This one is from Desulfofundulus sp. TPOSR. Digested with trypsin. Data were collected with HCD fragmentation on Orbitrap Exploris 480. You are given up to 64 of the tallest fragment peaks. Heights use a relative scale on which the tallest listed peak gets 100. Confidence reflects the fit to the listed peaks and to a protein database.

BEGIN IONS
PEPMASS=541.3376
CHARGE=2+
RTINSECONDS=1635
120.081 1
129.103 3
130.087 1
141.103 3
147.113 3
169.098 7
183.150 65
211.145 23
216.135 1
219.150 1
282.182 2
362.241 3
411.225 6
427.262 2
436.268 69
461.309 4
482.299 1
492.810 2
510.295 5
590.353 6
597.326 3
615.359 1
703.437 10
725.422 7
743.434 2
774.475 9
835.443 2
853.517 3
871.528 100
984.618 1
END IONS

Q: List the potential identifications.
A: PIPAIEVSKK, 99%

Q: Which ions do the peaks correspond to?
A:
129.10	y1-H2O
130.09	y1-NH3
141.10	PA-CO internal
147.11	y1
169.10	PA internal
183.15	a2
211.15	b2
216.14	SK internal
282.18	IPA internal
362.24	y3
411.23	PAIE internal
427.26	y8-H2O++
436.27	y8++
461.31	y4
492.81	y9++
510.30	PAIEV internal
590.35	y5
597.33	PAIEVS internal
703.44	y6
774.48	y7
853.52	y8-H2O
871.53	y8
984.62	y9